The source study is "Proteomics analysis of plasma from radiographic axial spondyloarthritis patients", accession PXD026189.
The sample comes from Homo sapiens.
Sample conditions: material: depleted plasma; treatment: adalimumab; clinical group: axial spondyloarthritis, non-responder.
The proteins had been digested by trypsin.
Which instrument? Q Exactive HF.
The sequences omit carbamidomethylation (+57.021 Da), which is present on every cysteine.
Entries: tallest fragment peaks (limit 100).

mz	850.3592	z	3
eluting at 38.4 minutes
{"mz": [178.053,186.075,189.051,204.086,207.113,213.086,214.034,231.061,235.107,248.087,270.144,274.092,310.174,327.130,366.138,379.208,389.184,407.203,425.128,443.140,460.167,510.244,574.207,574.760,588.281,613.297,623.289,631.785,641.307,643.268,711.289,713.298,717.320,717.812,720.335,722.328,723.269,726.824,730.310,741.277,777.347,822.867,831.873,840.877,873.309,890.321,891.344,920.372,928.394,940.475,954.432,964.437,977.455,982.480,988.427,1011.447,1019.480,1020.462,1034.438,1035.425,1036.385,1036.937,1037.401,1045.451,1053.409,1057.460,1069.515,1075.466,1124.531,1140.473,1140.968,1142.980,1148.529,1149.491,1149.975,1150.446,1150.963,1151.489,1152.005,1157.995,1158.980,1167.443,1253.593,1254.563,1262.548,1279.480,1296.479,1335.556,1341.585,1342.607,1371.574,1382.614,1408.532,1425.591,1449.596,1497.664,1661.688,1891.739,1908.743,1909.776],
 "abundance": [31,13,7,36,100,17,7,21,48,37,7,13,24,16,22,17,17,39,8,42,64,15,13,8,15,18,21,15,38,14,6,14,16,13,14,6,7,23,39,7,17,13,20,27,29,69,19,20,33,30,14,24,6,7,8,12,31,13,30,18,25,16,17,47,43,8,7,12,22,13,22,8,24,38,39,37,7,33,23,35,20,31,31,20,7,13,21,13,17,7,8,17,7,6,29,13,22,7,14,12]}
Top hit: FSPATHPSEGLEENYCRNPDND
Match confidence: 99%
Molecular formula: C106H153N31O41S | Theoretical neutral mass: 2548.0561 Da | Backbone bonds with an ion: 12 of 21 | Organism: Homo sapiens | Precursor neutral mass: 2548.056 Da | Peptide ends: one end was not made by the enzyme
Identified fragments: 207.11 (a2), 460.17 (y4), 235.11 (b2), 1045.45 (b18^2), 1053.41 (y8), 443.14 (y4-NH3), 730.31 (y6), 407.20 (internal PATH), 641.31 (b6), 248.09 (y2), 1158.00 (y20^2), 1151.49 (b20^2), 1167.44 (y9), 873.31 (y7-NH3), 1036.39 (y8-NH3), 1124.53 (b11), 623.29 (b6-H2O), 231.06 (y2-NH3), 1296.48 (y10), 1382.61 (b13), 213.09 (internal PD), 1036.94 (b18-NH3^2), 327.13 (internal NPD), 954.43 (b9), 1908.74 (y16), 720.34 (b7-H2O), 574.21 (y5), 1011.45 (b10), 988.43 (b17^2), 1142.98 (b20-NH3^2), 270.14 (internal PAT), 1891.74 (y16-NH3)